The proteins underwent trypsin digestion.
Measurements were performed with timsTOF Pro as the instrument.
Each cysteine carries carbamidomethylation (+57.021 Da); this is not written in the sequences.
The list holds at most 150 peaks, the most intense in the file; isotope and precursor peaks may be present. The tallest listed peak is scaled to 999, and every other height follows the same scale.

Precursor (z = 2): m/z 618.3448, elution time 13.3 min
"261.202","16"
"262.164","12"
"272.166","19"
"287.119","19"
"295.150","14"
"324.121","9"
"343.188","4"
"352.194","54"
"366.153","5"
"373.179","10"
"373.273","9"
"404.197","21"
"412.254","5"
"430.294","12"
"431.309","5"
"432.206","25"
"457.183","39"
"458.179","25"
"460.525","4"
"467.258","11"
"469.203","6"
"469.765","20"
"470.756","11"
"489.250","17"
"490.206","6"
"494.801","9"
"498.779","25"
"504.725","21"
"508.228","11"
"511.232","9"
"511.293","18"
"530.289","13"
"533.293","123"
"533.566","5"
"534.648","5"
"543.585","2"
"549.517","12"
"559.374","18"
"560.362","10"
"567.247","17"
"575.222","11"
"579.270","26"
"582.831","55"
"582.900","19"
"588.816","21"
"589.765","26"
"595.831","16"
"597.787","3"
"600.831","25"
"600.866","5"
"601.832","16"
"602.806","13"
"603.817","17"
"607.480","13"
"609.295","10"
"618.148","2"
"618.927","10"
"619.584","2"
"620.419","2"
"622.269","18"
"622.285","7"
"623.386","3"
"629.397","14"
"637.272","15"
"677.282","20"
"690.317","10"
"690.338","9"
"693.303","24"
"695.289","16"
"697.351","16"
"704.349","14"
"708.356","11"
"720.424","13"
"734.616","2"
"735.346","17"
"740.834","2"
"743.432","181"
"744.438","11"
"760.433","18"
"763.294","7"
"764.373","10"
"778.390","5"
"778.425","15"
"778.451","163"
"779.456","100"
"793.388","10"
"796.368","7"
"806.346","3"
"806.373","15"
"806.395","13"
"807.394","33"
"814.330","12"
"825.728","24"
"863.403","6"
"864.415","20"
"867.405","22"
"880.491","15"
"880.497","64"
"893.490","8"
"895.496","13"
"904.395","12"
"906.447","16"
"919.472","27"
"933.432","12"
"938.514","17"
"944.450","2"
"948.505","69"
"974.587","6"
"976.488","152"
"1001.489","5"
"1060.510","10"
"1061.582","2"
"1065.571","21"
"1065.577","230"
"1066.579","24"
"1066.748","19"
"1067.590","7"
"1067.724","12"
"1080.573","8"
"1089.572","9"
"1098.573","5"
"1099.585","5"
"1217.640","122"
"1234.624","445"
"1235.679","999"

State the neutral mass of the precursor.
(m/z − 1.00728) × 2 = 1234.675 Da.

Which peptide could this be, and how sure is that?
AVAGGHNAQGILK
Estimated confidence: very high
Lower-ranked matches: -

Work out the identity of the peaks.
295.150 b7-H2O 2+
366.153 internal-GGHN
373.273 y3
412.254 internal-QGIL
430.294 y4
432.206 b10 2+
533.293 y11 2+
582.831 y12 2+
629.397 y6
743.432 y7
744.438 y7 13C
778.390 a9
806.395 b9
863.403 b10
880.497 y8
976.488 b11
1061.582 a12
1065.577 y11
1066.579 y11 13C
1067.590 y11 13C2
1089.572 b12
1235.679 p

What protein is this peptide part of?
Major facilitator superfamily MFS_1 (Amuc_1424, B2UKX3), residues 130 to 142.

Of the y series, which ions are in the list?
y3, y4, y6, y7, y8, y11 and y12.

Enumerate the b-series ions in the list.
b9, b10, b11 and b12.

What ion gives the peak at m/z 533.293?
m/z 533.293 is y11 2+: the last 11 residues (AGGHNAQGILK), charge 2+.